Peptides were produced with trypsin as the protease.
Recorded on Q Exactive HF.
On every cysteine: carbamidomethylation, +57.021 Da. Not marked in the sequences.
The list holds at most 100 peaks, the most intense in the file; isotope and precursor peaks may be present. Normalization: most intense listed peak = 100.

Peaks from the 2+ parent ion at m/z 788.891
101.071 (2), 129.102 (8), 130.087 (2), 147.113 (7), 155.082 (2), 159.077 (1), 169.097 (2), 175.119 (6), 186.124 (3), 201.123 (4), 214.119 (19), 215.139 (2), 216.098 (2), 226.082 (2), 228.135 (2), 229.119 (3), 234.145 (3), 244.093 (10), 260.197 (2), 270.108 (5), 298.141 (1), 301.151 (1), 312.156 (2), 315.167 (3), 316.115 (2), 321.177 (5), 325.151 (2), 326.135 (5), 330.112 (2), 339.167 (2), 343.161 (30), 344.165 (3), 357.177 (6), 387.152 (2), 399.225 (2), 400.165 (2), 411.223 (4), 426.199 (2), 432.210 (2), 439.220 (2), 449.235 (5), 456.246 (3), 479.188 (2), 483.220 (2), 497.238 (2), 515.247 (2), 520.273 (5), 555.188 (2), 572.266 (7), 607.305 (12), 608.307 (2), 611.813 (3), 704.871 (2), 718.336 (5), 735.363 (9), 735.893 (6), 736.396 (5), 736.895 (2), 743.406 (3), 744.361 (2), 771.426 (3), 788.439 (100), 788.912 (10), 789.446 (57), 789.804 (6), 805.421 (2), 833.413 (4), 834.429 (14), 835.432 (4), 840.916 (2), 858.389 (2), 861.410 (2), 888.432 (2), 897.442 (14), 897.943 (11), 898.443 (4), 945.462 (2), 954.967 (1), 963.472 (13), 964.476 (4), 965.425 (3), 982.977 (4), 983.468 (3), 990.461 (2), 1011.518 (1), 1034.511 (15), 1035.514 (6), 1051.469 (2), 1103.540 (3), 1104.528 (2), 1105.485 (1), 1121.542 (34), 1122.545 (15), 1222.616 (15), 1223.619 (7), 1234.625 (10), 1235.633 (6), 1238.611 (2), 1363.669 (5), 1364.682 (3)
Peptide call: VNELSAEVQSAQSSK
Confidence in the match: high
Modified residues: none
Elemental formula: C64H109N19O27
Calculated monoisotopic mass: 1575.7740 Da
Intensity explained: 47%
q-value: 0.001
Observed mass: 1575.767 Da
Stretches of unproven order: V1-N2
Annotated peaks:
* 147.11 = y(1)
* 234.15 = y(2)
* 321.18 = y(3)
* 449.24 = y(4)
* 520.27 = y(5)
* 607.31 = y(6)
* 735.36 = y(7)
* 834.43 = y(8)
* 963.47 = y(9)
* 1034.51 = y(10)
* 1121.54 = y(11)
* 1234.63 = y(12)
* 1363.67 = y(13)
* 214.12 = b(2)
* 343.16 = b(3)
* 456.25 = b(4)
* 129.10 = y(1)-18
* 130.09 = y(1)-17
* 432.21 = y(4)-17
* 718.34 = y(7)-17
* 945.46 = y(9)-18
* 1103.54 = y(11)-18
* 325.15 = b(3)-18
* 326.14 = b(3)-17
* 439.22 = b(4)-17
* 1238.61 = b(12)-18
* 186.12 = a(2)
* 315.17 = a(3)
* 159.08 = int. SA
* 201.12 = int. LS
* 216.10 = int. QS
* 226.08 = int. NE-18
* 228.14 = int. VQ
* 229.12 = int. EV
* 244.09 = int. NE
* 339.17 = int. NEL-18
* 357.18 = int. NEL
* 101.07 = immonium Q
* 344.17 = b(3) iso1
* 608.31 = y(6) iso1
* 835.43 = y(8) iso1
* 964.48 = y(9) iso1
* 1035.51 = y(10) iso1
* 1122.55 = y(11) iso1
* 1235.63 = y(12) iso1
* 1364.68 = y(13) iso1